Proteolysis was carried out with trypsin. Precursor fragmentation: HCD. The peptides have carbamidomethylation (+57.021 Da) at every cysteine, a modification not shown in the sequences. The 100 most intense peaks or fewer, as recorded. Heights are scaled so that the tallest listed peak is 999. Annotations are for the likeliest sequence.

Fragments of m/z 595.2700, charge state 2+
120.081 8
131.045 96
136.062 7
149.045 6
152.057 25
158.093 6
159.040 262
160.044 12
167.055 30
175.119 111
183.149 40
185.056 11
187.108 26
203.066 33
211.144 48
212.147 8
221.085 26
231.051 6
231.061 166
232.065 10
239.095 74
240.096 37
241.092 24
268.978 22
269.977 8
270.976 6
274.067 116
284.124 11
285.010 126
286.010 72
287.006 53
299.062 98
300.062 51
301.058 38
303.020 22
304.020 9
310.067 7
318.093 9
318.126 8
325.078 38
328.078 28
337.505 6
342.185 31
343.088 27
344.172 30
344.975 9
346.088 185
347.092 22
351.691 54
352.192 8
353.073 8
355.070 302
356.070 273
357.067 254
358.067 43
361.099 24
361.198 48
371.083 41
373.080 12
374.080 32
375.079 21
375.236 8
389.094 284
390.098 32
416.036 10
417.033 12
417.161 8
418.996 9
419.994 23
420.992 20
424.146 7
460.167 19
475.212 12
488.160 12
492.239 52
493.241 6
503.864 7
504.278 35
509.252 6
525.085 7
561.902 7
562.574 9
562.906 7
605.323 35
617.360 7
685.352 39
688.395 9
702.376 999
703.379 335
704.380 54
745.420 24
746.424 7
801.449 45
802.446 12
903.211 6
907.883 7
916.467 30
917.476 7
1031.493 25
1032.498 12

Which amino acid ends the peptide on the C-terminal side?
The residue is arginine (R).

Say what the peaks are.
702.376 = y5 | 703.379 = y5 isotope | 389.094 = b3 | 159.040 = b1 | 231.061 = int DD | 274.067 = b2 | 175.119 = y1 | 131.045 = a1 | 704.380 = y5 2nd isotope | 351.691 = y5(2+) | 492.239 = y3 | 211.144 = int PL | 361.198 = y2 | 801.449 = y6 | 371.083 = b3-H2O | 183.149 = int PL-CO | 685.352 = y5-NH3 | 605.323 = y4 | 203.066 = int DD-CO | 390.098 = b3 isotope | 342.185 = int PLM | 916.467 = y7 | 344.172 = y2-NH3 | 1031.493 = y8 | 361.099 = a3 | 460.167 = a4 | 1032.498 = y8 isotope | 160.044 = b1 isotope | 475.212 = y3-NH3 | 802.446 = y6 isotope | 488.160 = b4 | 232.065 = int DD isotope | 352.192 = y5(2+) isotope | 318.126 = int MW | 212.147 = int PL isotope | 917.476 = y7 isotope | 493.241 = y3 isotope | 158.093 = y1-NH3

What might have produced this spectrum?
- [+43.0058]-DDDVPLMWR 0.99

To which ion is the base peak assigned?
The annotation at m/z 702.376 is y5, which stands for the last 5 residues (PLMWR), charge 1+.

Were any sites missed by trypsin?
Zero.